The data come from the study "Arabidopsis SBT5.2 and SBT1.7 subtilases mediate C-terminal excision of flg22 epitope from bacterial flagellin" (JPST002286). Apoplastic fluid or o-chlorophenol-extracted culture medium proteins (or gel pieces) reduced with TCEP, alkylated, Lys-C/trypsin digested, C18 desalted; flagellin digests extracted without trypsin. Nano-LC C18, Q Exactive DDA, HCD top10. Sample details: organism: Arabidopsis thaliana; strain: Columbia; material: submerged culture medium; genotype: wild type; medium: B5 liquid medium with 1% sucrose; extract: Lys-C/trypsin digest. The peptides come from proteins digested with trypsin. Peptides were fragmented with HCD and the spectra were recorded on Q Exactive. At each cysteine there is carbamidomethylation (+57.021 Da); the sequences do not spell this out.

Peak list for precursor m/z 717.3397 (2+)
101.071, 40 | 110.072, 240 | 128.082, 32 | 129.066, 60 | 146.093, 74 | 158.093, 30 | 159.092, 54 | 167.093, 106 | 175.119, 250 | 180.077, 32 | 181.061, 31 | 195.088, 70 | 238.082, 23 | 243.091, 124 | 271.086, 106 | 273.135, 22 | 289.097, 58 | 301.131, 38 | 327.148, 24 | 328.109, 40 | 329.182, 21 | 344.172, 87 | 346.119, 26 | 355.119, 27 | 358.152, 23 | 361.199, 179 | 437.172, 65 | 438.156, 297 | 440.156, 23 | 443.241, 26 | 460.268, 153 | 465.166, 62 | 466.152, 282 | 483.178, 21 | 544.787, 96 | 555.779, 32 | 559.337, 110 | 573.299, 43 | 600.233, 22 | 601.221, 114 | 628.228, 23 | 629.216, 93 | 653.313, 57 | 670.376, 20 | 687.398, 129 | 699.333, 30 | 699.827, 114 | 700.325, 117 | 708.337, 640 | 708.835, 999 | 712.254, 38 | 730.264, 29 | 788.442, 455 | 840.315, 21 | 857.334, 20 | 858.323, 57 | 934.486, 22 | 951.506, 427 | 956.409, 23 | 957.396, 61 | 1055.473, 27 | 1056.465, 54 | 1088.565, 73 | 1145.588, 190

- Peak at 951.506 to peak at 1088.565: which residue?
  Gap 137.059: histidine (H), residue mass 137.059.

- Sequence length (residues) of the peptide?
  Number of residues: 11.

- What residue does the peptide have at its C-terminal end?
  Arginine (R)

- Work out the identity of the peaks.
  175.119 = y1+ +R; 361.199 = y2+ +W; 460.268 = y3+ +V; 559.337 = y4+ +V; 687.398 = y5+ +Q; 788.442 = y6+ +T; 951.506 = y7+ +Y; 1088.565 = y8+ +H; 544.787 = y8++; 1145.588 = y9+ +G; 573.299 = y9++; 653.313 = y10++ +C; 289.097 = b2+ +QC; 346.119 = b3+ +G; 483.178 = b4+ +H; 158.093 = y1-NH3+; 344.172 = y2-NH3+; 443.241 = y3-NH3+; 934.486 = y7-NH3+; 271.086 = b2-H2O+; 328.109 = b3-H2O+; 465.166 = b4-H2O+; 466.152 = b4-NH3+; 628.228 = b5-H2O+; 629.216 = b5-NH3+; 730.264 = b6-NH3+; 857.334 = b7-H2O+; 858.323 = b7-NH3+; 956.409 = b8-H2O+; 957.396 = b8-NH3+; 1055.473 = b9-H2O+; 1056.465 = b9-NH3+; 101.071 = a1+; 708.337 = precursor-H2O++; 708.835 = precursor-NH3++; 167.093 = int. GH-CO; 195.088 = int. GH; 273.135 = int. HY-CO; 301.131 = int. HY; 329.182 = int. TQV; 355.119 = int. CGH; 358.152 = int. GHY; 110.072 = imm H; 159.092 = imm W

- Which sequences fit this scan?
  QCGHYTQVVWR
Reliability: 99%

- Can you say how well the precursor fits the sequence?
  Theoretical m/z = 717.3408, thus error = -1.5 ppm.

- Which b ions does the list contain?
  b2, b3 and b4.

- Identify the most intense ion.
  m/z 708.835 corresponds to precursor-NH3++, i.e. the whole peptide after loss of ammonia.